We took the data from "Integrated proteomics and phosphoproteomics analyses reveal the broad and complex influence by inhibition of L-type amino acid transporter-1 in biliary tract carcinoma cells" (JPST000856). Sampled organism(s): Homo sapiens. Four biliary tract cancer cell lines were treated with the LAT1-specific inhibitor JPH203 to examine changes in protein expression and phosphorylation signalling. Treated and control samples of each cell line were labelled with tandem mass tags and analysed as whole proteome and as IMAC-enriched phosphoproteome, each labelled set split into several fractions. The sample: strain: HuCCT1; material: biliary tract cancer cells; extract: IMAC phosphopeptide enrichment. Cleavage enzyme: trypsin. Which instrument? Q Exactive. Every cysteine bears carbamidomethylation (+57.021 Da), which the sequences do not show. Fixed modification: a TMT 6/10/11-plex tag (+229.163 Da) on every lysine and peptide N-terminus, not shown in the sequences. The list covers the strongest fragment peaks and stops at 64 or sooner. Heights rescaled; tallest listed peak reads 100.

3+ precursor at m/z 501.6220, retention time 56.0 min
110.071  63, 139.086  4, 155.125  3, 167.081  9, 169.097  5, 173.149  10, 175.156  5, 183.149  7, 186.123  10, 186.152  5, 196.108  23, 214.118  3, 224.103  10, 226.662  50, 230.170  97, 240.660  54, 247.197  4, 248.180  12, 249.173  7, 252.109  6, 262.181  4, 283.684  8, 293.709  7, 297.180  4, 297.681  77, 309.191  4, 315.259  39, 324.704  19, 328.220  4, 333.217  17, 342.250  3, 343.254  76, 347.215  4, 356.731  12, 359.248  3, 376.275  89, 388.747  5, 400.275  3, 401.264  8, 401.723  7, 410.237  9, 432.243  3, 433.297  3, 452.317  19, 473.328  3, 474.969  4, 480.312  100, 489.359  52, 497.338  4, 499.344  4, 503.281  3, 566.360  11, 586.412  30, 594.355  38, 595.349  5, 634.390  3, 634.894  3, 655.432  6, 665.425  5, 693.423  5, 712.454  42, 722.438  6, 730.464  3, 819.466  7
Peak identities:
  376.275 y1
  489.359 y2
  586.412 y3
  293.709 y3++
  343.254 b1
  480.312 b2
  240.660 b2++
  594.355 b3
  297.681 b3++
  693.423 b4
  347.215 b4++
  359.248 y1-NH3
  655.432 y4-H3PO4
  328.220 y4-H3PO4++
  712.454 y5-H3PO4
  356.731 y5-H3PO4++
  819.466 b6-H3PO4
  410.237 b6-H3PO4++
  315.259 a1
  452.317 a2
  566.360 a3
  665.425 a4
  186.123 int(NV-CO)
  214.118 int(NV)
  252.109 int(HN)
  110.071 immonium H
  230.170 intact tag
Top candidate: IHNVGS[Phospho]PLK
Posterior probability: 0.99
Competing matches: none in contention
Molecular formula: C59[13C]8H114N15[15N]2O19P | Theoretical neutral mass: 1501.8424 Da | Precursor mass error: +1.2 ppm | Explained intensity: 76% | Bond coverage: 7 of 8 | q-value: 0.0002 | From protein: DNA mismatch repair protein Msh6 (MSH6, P52701) | Residues: 825-833 | Taxon: Homo sapiens | Precursor neutral mass: 1501.844 Da